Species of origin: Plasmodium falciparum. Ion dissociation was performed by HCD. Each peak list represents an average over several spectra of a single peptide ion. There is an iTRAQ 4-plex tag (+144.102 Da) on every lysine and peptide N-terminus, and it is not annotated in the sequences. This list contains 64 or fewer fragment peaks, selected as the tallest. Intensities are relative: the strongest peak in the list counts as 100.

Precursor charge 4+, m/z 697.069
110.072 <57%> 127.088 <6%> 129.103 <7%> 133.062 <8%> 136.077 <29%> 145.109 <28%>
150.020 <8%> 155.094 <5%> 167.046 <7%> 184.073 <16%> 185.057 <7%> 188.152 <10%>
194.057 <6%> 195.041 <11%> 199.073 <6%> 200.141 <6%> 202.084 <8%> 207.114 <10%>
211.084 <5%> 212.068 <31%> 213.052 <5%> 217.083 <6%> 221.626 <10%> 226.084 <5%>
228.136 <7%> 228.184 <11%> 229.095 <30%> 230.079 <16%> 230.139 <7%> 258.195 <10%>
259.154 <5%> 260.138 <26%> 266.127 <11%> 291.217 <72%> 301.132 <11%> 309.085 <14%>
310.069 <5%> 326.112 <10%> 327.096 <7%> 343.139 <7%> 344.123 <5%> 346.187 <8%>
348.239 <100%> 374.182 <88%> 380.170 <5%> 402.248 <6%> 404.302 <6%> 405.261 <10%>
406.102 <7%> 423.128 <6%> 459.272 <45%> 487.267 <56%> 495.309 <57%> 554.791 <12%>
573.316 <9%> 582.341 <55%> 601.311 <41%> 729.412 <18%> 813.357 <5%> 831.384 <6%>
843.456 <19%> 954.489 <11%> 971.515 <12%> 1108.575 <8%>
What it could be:
1. DNINNDNNNNNNYHQNFSFGK: 0.99
PTMs: only the fixed ones; Calculated mass: 2784.2480 Da; Share of listed intensity explained: 76%; Backbone bonds with an ion: 12 of 20; Order not shown by the fragments: N5-Y13
Peak identities:
110.072 <57%>[imm(H)] 127.088 <6%>[n/a] 129.103 <7%>[n/a] 133.062 <8%>[n/a] 136.077 <29%>[imm(Y)] 145.109 <28%>[tag ion]
150.020 <8%>[n/a] 155.094 <5%>[n/a] 167.046 <7%>[n/a] 184.073 <16%>[n/a] 185.057 <7%>[n/a] 188.152 <10%>[n/a]
194.057 <6%>[n/a] 195.041 <11%>[n/a] 199.073 <6%>[n/a] 200.141 <6%>[int. NI-CO] 202.084 <8%>[int. ND-CO] 207.114 <10%>[n/a]
211.084 <5%>[n/a] 212.068 <31%>[n/a] 213.052 <5%>[n/a] 217.083 <6%>[n/a] 221.626 <10%>[n/a] 226.084 <5%>[n/a]
228.136 <7%>[int. NI] 228.184 <11%>[n/a] 229.095 <30%>[int. NN] 230.079 <16%>[int. ND] 230.139 <7%>[n/a] 258.195 <10%>[n/a]
259.154 <5%>[n/a] 260.138 <26%>[b_1] 266.127 <11%>[int. HQ] 291.217 <72%>[y_1] 301.132 <11%>[int. YH] 309.085 <14%>[n/a]
310.069 <5%>[n/a] 326.112 <10%>[n/a] 327.096 <7%>[n/a] 343.139 <7%>[int. NNN] 344.123 <5%>[int. NND] 346.187 <8%>[a_2]
348.239 <100%>[y_2] 374.182 <88%>[b_2] 380.170 <5%>[int. HQN] 402.248 <6%>[n/a] 404.302 <6%>[n/a] 405.261 <10%>[n/a]
406.102 <7%>[n/a] 423.128 <6%>[n/a] 459.272 <45%>[a_3] 487.267 <56%>[b_3] 495.309 <57%>[y_3] 554.791 <12%>[y_8^2]
573.316 <9%>[a_4] 582.341 <55%>[y_4] 601.311 <41%>[b_4] 729.412 <18%>[y_5] 813.357 <5%>[b_6-NH3] 831.384 <6%>[n/a]
843.456 <19%>[y_6] 954.489 <11%>[y_7-NH3] 971.515 <12%>[y_7] 1108.575 <8%>[y_8]